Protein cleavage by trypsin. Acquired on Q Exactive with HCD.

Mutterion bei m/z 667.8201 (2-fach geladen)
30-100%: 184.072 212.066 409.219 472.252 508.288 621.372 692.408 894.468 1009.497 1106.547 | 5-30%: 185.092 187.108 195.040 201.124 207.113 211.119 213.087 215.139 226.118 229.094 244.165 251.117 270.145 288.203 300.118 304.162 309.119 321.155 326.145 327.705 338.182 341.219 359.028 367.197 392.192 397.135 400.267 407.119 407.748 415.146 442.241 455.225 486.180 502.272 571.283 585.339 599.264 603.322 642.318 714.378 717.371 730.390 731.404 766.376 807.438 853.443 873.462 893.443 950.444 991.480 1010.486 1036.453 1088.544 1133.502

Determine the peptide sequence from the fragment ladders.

Precursor: m/z 667.8201; charge: 2+; neutral mass: 1333.626 Da.

The y ions, taken from the C-terminus, build up from water plus a proton (19.018):
y2 338.182: +319.164 = a gap (could be R + Y, in either order)
y3 409.219: +71.037 = A
y4 508.288: +99.069 = V
y5 621.372: +113.084 = L/I
y6 692.408: +71.036 = A
y7 807.438: +115.030 = D
y8 894.468: +87.030 = S
y9 1009.497: +115.029 = D
y10 1106.547: +97.050 = P
From the last y ion up to MH+: 228.09 = a gap (could be M + P, or N + N, in either order)

From the N-terminus, the b series, with one proton (1.007) as its origin:
b2 229.094: +228.087 = a gap (could be M + P, or N + N, in either order)
b3 326.145: +97.051 = P

These singly charged ions give only part of the sequence: (228.087 Da)PDSDALVA(319.164 Da). Any L could be I.

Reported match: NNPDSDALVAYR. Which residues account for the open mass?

228.087 = NN (calculated 228.086)
319.164 = YR (calculated 319.164)
Peptide mass: 1333.626 Da (calculated).

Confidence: 0.99
Identified fragments:
338.182,y2
409.219,y3
508.288,y4
621.372,y5
692.408,y6
807.438,y7
894.468,y8
1009.497,y9
1106.547,y10
229.094,b2
326.145,b3
321.155,y2-NH3
392.192,y3-NH3
991.480,y9-H2O
1088.544,y10-H2O
212.066,b2-NH3
309.119,b3-NH3
185.092,internal PD-CO
213.087,internal PD
300.118,internal PDS
415.146,internal PDSD
486.180,internal PDSDA
599.264,internal PDSDAL